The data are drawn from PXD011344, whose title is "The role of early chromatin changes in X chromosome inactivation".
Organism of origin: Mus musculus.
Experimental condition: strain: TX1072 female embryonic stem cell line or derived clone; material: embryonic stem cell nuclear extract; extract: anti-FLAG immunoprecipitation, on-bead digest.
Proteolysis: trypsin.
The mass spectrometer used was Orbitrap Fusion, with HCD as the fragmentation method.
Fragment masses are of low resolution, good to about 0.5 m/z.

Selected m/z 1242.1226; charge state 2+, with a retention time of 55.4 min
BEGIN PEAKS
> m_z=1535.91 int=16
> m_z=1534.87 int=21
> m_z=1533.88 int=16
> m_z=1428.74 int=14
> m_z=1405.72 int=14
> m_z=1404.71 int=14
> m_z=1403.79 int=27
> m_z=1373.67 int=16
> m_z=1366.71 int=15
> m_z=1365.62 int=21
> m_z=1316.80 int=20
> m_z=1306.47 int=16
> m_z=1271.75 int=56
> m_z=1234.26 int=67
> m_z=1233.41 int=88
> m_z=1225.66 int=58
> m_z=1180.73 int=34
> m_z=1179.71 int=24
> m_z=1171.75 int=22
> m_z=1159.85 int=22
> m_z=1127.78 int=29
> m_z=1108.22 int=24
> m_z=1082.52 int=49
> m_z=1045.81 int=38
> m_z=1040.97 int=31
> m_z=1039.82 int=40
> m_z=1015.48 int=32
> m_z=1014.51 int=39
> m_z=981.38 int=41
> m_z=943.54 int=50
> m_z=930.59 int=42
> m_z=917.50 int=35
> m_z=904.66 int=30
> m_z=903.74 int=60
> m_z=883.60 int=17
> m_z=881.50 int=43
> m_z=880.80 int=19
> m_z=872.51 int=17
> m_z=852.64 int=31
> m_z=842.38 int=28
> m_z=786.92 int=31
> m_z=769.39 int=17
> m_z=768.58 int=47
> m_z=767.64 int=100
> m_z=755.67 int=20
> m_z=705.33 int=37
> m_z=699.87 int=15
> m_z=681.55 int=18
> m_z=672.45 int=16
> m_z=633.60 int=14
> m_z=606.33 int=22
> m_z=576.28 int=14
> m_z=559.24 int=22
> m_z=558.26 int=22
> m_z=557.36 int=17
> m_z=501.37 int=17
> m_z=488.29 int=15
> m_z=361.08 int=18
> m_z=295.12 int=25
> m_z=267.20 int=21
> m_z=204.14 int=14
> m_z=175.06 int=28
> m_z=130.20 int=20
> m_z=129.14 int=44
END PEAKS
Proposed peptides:
* FFVETVGHYSLFLTHSEKGER, 98%
Formula: C115H167N29O33; Error: +1.0 ppm; Bonds covered: 13 of 20; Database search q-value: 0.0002; Stretches of unproven order: V6-G7, L11-L13, S16-K18, G19-E20
Peak labels: 1233.41 [prec-H2O++]; 943.54 [y8]; 930.59 [y16++]; 981.38 [y17++]; 1045.81 [y18++]; 705.33 [y6]; 917.50 [b8]; 852.64 [y14++]; 175.06 [y1]; 842.38 [y7]; 1403.79 [y12]; 295.12 [b2]; 606.33 [b5-H2O]; 1159.85 [y20-H2O++]; 267.20 [a2]; 1316.80 [y11]; 361.08 [y3]; 1404.71 [y12 M+1]